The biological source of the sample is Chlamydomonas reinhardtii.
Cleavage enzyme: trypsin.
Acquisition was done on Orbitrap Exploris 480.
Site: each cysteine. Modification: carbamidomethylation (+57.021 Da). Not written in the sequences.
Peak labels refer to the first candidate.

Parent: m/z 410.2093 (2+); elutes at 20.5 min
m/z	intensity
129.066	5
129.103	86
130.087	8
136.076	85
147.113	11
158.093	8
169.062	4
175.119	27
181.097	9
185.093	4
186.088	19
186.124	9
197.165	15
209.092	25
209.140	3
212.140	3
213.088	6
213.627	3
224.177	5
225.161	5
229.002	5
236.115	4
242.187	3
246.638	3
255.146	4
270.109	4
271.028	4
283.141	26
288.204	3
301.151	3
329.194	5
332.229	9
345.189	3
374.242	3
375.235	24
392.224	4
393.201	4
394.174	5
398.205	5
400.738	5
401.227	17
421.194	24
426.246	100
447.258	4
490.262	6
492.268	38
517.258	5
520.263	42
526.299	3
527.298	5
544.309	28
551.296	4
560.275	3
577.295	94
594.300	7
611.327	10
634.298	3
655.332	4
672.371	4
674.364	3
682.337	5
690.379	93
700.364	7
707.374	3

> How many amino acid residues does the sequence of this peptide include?
Peptide length = 8 residues.

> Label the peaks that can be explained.
175.119: y1 | 329.194: y3 | 426.246: y4 | 213.627: y4(2+) | 611.327: y6 | 209.092: b2 | 394.174: b4 | 158.093: y1-NH3 | 255.146: y2-NH3 | 594.300: y6-NH3 | 181.097: a2 | 283.141: internal-PGQ

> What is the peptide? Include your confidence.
{"[Gln->pyro-Glu]-QPGQPGPR": "90%"}

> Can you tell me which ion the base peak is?
m/z 426.246 represents y4, namely the last 4 residues (PGPR), charge 1+.

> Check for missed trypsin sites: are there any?
Missed cleavages: none.